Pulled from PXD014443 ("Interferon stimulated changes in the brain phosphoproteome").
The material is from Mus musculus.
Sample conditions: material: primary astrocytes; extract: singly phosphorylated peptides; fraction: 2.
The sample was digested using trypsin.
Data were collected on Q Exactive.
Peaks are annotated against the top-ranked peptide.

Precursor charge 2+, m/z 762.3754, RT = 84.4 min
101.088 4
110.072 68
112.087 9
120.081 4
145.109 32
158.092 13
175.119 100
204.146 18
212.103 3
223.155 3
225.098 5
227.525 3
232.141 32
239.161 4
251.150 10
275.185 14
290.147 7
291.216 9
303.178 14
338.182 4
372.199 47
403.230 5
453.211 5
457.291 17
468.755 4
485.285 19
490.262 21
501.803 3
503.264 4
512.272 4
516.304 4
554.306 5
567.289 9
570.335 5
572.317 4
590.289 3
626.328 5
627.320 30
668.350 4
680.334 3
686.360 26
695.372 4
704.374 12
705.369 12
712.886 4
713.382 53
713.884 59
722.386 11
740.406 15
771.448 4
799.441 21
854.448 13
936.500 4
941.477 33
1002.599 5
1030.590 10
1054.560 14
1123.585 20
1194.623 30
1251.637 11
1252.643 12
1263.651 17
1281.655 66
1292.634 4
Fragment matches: H immonium = 110.072 | R-17 immonium = 112.087 | tag ion = 145.109 | y1-17 = 158.092 | y1 = 175.119 | a1 = 204.146 | internal LH-28 = 223.155 | internal HS = 225.098 | b1 = 232.141 | internal LH = 251.150 | a2 = 275.185 | y2 = 290.147 | b2 = 303.178 | internal LHS = 338.182 | b3-98 = 372.199 | y3 = 403.230 | internal HSLD = 453.211 | b8-98(2+) = 468.755 | b4-98 = 485.285 | y4 = 490.262 | b9-98(2+) = 512.272 | b5-98 = 572.317 | b11-98(2+) = 626.328 | y5 = 627.320 | b6-98 = 686.360 | precursor-98(2+) = 713.382 | precursor-98(2+) iso1 = 713.884 | y6-18 = 722.386 | y6 = 740.406 | b7-98 = 799.441 | y7 = 854.448 | b8-98 = 936.500 | y8 = 941.477 | y9 = 1054.560 | y10-98 = 1123.585 | y11-98 = 1194.623 | b11-98 = 1251.637 | b11-98 iso1 = 1252.643
Top hit: [iTRAQ4plex]-SAS[Phospho]LSNLHSLDR
Probability correct: 90%
Calculated monoisotopic mass: 1522.7263 Da | Precursor mass error: +6.5 ppm | Explained intensity: 78% | Bonds covered: 11 of 11 | Organism: Mus musculus | Observed mass: 1522.736 Da